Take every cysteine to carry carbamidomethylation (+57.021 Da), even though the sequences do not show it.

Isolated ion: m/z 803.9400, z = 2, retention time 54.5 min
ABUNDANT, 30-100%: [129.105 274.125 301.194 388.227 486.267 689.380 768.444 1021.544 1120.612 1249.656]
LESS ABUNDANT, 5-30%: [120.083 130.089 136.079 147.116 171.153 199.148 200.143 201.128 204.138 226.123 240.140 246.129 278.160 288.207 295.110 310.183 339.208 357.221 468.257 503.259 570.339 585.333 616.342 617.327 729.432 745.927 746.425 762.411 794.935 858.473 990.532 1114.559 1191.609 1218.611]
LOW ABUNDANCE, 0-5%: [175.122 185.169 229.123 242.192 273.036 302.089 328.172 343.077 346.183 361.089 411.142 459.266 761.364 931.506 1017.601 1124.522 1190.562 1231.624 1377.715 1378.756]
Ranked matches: {"KTKEVYELLDSPGK": "fairly high"}
PTMs: none | Elemental formula: C72H119N17O24 | Precursor error: +2.5 ppm | Source protein: Bifunctional phosphoribosylaminoimidazole carboxylase/phosphoribosylaminoimidazole succinocarboxamide synthetase (PAICS, P22234) | Protein's organism: Homo sapiens | Neutral mass: 1605.865 Da
Matched peaks: 129.11 y1-H2O; 130.09 y1-NH3; 136.08 imm Y; 147.12 y1; 204.14 y2; 301.19 y3; 388.23 y4; 503.26 y5; 616.34 y6; 689.38 y12++; 729.43 y7; 858.47 y8; 1021.54 y9; 1120.61 y10; 1249.66 y11

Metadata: Derived from Homo sapiens. The data were collected using HCD fragmentation.